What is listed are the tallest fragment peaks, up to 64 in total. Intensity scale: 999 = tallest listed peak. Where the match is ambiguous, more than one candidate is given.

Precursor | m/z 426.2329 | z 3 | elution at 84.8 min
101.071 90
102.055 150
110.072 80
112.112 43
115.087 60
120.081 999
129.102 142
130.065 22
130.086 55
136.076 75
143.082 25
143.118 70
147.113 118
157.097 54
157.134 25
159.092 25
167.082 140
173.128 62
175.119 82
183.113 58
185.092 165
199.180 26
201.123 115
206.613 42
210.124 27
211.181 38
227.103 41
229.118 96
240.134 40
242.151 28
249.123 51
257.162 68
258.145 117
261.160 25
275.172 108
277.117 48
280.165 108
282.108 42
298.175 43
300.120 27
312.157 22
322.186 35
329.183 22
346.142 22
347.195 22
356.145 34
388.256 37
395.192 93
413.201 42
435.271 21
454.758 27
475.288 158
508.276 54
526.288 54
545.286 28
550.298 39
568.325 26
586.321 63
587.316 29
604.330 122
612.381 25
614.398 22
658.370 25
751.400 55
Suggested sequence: LDPSIFESLQK
Estimated probability: 99%
Mods: none
Theoretical neutral mass: 1275.6711 Da
Precursor mass error: +4.5 ppm
Intensity explained: 72%
Bonds covered: 8 of 10
Taxon: Homo sapiens
Neutral mass: 1275.677 Da
Order not shown by the fragments: L1-D2, P3-S4
Labelled peaks: 147.113 y(1), 275.172 y(2), 388.256 y(3), 475.288 y(4), 604.330 y(5), 751.400 y(6), 229.118 b(2), 413.201 b(4), 526.288 b(5), 129.102 y(1)-H2O, 130.086 y(1)-NH3, 257.162 y(2)-H2O, 258.145 y(2)-NH3, 586.321 y(5)-H2O, 395.192 b(4)-H2O, 508.276 b(5)-H2O, 201.123 a(2), 298.175 a(3), 157.097 int PS-CO, 167.082 int PS-H2O, 185.092 int PS, 242.151 int LQ, 249.123 int FE-CO, 261.160 int IF, 277.117 int FE, 282.108 int DPS-H2O, 300.120 int DPS, 329.183 int SLQ, 101.071 Imm-Q, 102.055 Imm-E, 120.081 Imm-F

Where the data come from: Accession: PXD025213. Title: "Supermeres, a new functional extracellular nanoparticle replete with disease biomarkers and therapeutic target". The sample was taken from Homo sapiens. The enzyme used for digestion was trypsin. MS instrument: Q Exactive Plus | fragmentation: HCD.